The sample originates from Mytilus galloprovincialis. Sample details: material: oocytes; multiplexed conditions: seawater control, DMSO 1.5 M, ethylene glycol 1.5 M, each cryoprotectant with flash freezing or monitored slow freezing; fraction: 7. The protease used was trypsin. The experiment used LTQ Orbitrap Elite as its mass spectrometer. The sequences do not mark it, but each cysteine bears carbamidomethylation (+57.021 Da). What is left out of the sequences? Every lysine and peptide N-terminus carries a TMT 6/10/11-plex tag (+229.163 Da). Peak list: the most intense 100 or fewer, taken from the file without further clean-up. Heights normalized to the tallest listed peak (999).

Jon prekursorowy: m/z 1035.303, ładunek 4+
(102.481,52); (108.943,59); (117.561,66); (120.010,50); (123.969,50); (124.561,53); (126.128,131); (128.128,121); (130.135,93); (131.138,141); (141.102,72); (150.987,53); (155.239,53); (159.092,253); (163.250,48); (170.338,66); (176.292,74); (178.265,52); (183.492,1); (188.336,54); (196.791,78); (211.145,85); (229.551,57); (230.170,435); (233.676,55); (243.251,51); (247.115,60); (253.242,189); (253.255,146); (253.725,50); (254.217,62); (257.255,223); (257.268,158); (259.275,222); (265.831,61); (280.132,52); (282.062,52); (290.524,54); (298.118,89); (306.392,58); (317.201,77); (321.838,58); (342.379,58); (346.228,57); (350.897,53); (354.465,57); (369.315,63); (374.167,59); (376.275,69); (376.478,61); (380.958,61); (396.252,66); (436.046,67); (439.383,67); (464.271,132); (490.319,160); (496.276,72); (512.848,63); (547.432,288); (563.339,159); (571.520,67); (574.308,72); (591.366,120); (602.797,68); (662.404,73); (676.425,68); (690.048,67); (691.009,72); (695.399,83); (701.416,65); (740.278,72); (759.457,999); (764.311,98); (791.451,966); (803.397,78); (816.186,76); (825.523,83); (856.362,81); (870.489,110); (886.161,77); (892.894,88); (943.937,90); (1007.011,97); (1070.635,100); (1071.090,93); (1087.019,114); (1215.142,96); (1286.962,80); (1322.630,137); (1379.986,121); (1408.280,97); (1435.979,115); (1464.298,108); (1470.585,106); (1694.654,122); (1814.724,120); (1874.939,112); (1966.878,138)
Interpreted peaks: y1 +K at 376.275, y2 +N at 490.319, y3 +T at 591.366, y4 +A at 662.404, y5 +P at 759.457, b1 +S at 317.201, b2 +F at 464.271, b3 +V at 563.339, b4 +L at 676.425, b5 +D at 791.451, b6-H2O at 870.489, PLGLD internal at 496.276, imm(W) at 159.092, whole tag at 230.170, reporter at 126.128, reporter at 128.128, reporter at 130.135, reporter at 131.138
Interpretation: SFVLDPGTMYDTEKGPYPLGLDPIWQPATNK
Estimated confidence: 0.90
Modified residues: only the fixed ones | Theoretical neutral mass: 4137.1741 Da | Bonds covered: 10 of 30 | Source protein: V-type proton ATPase subunit a (MGAL_10B027985, A0A8B6DAR5) | Measured neutral mass: 4137.183 Da | Order taken from the database: P6-Q26